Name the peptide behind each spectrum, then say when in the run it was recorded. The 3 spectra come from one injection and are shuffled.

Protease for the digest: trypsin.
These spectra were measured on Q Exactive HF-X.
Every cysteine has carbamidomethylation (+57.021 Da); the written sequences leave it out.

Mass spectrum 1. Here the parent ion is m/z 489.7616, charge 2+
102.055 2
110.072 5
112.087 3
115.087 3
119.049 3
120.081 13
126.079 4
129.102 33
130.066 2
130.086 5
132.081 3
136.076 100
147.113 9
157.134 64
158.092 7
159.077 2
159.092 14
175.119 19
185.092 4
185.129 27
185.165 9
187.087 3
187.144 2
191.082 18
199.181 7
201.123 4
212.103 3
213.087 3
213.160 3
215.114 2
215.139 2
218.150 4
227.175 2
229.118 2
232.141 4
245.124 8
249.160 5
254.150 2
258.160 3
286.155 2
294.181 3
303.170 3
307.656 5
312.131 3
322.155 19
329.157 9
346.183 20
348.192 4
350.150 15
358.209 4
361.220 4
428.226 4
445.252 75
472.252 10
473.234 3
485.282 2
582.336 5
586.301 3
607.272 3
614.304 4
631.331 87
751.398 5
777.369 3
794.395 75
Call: ALYWVNGR - 99%
Peak assignments: 175.119 -> y1 +R, 232.141 -> y2 +G, 346.183 -> y3 +N, 445.252 -> y4 +V, 631.331 -> y5 +W, 794.395 -> y6 +Y, 185.129 -> b2 +AL, 348.192 -> b3 +Y, 158.092 -> y1-NH3, 215.114 -> y2-NH3, 329.157 -> y3-NH3, 428.226 -> y4-NH3, 614.304 -> y5-NH3, 307.656 -> y5-NH3^2, 777.369 -> y6-NH3, 157.134 -> a2, 258.160 -> internal WV-CO, 286.155 -> internal WV, 322.155 -> internal YW-CO, 350.150 -> internal YW, 112.087 -> imm. R-NH3, 136.076 -> imm. Y, 159.092 -> imm. W
Elution time: 34.6 minutes

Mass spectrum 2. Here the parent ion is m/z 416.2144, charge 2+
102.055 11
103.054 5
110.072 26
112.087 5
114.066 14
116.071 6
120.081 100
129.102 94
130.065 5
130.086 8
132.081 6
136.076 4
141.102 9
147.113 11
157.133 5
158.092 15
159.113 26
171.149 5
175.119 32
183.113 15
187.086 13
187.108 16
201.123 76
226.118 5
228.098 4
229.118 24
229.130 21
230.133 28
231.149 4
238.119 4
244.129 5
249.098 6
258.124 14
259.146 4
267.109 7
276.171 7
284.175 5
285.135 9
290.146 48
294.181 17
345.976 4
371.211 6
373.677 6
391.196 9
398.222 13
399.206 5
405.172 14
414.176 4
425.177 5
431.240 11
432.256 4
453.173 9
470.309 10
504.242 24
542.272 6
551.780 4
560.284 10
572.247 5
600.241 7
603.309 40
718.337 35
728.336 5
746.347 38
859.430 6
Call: LDVVDDR - 99%
Peak assignments: 175.119 -> y1 +R, 290.146 -> y2 +D, 405.172 -> y3 +D, 504.242 -> y4 +V, 603.309 -> y5 +V, 718.337 -> y6 +D, 229.118 -> b2 +LD, 158.092 -> y1-NH3, 201.123 -> a2, 112.087 -> imm. R-NH3
Likely interfering peptide: FKDLGEEHFK (3+), giving 147.113 -> y1, 276.171 -> b2, 294.181 -> y2, 391.196 -> b3, 431.240 -> y3, 560.284 -> y4, 746.347 -> y6, 859.430 -> y7
Elution time: 21.2 minutes

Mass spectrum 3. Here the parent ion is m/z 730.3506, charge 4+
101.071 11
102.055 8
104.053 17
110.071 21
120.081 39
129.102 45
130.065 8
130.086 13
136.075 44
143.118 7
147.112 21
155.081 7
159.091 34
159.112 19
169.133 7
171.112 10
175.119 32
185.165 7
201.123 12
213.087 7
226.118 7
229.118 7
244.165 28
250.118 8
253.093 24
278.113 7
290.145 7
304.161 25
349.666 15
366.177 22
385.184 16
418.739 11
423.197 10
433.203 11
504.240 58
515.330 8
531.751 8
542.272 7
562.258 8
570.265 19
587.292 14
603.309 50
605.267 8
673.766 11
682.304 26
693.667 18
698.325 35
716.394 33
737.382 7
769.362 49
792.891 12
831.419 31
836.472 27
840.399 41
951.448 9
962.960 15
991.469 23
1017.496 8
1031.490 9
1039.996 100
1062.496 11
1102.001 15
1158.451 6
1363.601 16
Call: DHLGFQAAPGPQDREPGGAWDLVAEER - 99%
Peak assignments: 175.119 -> y1 +R, 304.161 -> y2 +E, 433.203 -> y3 +E, 504.240 -> y4 +A, 603.309 -> y5 +V, 716.394 -> y6 +L, 831.419 -> y7 +D, 1017.496 -> y8 +W, 792.891 -> y14^2, 962.960 -> y17^2 +PQD, 991.469 -> y18^2 +G, 1039.996 -> y19^2 +P, 693.667 -> y19^3, 253.093 -> b2 +DH, 366.177 -> b3 +L, 423.197 -> b4 +G, 570.265 -> b5 +F, 698.325 -> b6 +Q, 349.666 -> b6^2, 769.362 -> b7 +A, 385.184 -> b7^2, 840.399 -> b8 +A, 951.448 -> b19^2, 1102.001 -> b21^2 +WD, 1031.490 -> y19-NH3^2, 542.272 -> a5, 143.118 -> internal LG-CO, 155.081 -> internal PG, 171.112 -> internal LG, 201.123 -> internal DL-CO, 226.118 -> internal PQ, 229.118 -> internal DL, 101.071 -> imm. Q, 102.055 -> imm. E, 110.071 -> imm. H, 120.081 -> imm. F, 159.091 -> imm. W
Elution time: 48.2 minutes